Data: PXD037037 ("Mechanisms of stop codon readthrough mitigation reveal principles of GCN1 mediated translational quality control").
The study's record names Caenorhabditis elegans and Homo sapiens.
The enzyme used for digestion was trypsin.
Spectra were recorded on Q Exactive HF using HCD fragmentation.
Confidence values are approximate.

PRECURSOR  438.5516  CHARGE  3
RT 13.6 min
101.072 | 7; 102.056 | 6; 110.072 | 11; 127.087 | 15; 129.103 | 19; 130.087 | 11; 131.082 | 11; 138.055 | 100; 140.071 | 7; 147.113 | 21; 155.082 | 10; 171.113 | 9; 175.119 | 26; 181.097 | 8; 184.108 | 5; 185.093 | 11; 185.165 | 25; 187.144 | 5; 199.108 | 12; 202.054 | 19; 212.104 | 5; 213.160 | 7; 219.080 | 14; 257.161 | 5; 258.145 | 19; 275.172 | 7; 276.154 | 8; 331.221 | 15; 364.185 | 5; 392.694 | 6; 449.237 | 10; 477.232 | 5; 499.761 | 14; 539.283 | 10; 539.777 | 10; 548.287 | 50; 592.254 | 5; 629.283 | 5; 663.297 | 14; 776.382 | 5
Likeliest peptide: AM(ox)PTIGHGSDRR
Confidence: 99%
Mods: oxidation on M2
Intensity explained: 32%
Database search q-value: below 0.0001
Precursor neutral mass: 1312.633 Da
Order not fixed by the main ion series: A1-M2, H7-D10
Ions assigned:
- imm. H, 110.07
- b2-CH4SO, 155.08
- y1, 175.12
- b2, 219.08
- y2, 331.22
- y6 2+, 364.19
- y7 2+, 392.69
- y8 2+, 449.24
- y9 2+, 499.76
- y10-H2O 2+, 539.28
- y10-NH3 2+, 539.78
- y10 2+, 548.29
Further peaks fit a co-eluting peptide: VLADSDQK [z=2] - y1 147.11, b2 213.16, y2 275.17, y4 477.23, y5 592.25, y6 663.30, y7 776.38